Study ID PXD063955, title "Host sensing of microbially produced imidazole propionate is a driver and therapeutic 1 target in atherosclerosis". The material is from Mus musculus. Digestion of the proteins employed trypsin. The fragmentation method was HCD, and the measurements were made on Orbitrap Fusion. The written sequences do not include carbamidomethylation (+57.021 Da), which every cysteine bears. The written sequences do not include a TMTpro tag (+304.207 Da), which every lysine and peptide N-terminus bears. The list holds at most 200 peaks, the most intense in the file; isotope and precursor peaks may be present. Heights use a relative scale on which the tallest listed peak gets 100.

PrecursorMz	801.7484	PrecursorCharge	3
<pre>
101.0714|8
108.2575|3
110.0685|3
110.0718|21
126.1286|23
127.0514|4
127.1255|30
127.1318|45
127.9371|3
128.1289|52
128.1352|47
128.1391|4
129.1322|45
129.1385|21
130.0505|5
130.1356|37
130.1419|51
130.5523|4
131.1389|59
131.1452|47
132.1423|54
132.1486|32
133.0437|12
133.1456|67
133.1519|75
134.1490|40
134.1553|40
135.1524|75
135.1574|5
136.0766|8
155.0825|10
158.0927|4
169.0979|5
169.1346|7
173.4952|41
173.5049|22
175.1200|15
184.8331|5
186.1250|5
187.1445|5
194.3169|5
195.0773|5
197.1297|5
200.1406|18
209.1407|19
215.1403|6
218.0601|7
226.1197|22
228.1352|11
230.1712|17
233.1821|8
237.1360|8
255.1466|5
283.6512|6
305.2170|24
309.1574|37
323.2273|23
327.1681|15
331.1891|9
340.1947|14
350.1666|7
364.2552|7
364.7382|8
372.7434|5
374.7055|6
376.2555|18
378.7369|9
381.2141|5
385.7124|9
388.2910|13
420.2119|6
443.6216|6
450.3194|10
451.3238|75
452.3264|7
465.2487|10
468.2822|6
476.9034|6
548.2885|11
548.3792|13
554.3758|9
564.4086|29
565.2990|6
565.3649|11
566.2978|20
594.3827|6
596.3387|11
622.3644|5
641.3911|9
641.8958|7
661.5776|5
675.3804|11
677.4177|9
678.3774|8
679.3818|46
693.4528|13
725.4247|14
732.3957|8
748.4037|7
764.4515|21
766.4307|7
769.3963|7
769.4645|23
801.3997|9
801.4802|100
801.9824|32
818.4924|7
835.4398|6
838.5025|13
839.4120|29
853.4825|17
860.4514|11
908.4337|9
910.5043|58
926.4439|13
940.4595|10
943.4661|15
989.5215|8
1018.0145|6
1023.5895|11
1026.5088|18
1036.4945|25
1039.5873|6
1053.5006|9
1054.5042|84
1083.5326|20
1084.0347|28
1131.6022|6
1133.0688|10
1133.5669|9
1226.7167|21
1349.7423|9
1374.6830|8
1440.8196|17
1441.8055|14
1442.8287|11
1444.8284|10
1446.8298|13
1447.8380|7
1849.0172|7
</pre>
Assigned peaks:
ion	m/z
b6	1054.5042
tag reporter	135.1524
y1	451.3238
tag reporter	133.1519
tag reporter	133.1456
tag reporter	131.1389
y5	910.5043
tag reporter	132.1423
tag reporter	128.1289
tag reporter	130.1419
tag reporter	128.1352
tag reporter	131.1452
b3	679.3818
tag reporter	127.1318
tag reporter	129.1322
tag reporter	134.1553
tag reporter	134.1490
tag reporter	130.1356
tag reporter	132.1486
tag reporter	127.1255
y2	564.4086
b4	839.4120
b6-H2O	1036.4945
cleaved tag	305.2170
tag reporter	126.1286
internal-PGA	226.1197
tag reporter	129.1385
b2	566.2978
a6	1026.5088
y4	853.4825
internal-PGAT	327.1681
b5	926.4439
y3	693.4528
Imm-C(cam)	133.0437
y6	1023.5895
b2-H2O	548.2885
y10 2+	675.3804
b1	465.2487
b5-H2O	908.4337
y10	1349.7423
Imm-Q	101.0714
y1 M+1	452.3264
tag reporter	135.1574
tag reporter	128.1391
Match: CTLCSQPGATIGCEIK (99%)
Elemental formula: C88[13C]14H173N23[15N]4O32S3
Calculated mass: 2402.2253 Da
Share of listed intensity explained: 57%
Cleavages seen: 12 of 15
Protein match: PHD finger protein 6 (Phf6, Q9D4J7)
Protein positions: 280-295
Taxon: Mus musculus
Order not shown by the fragments: P7-T10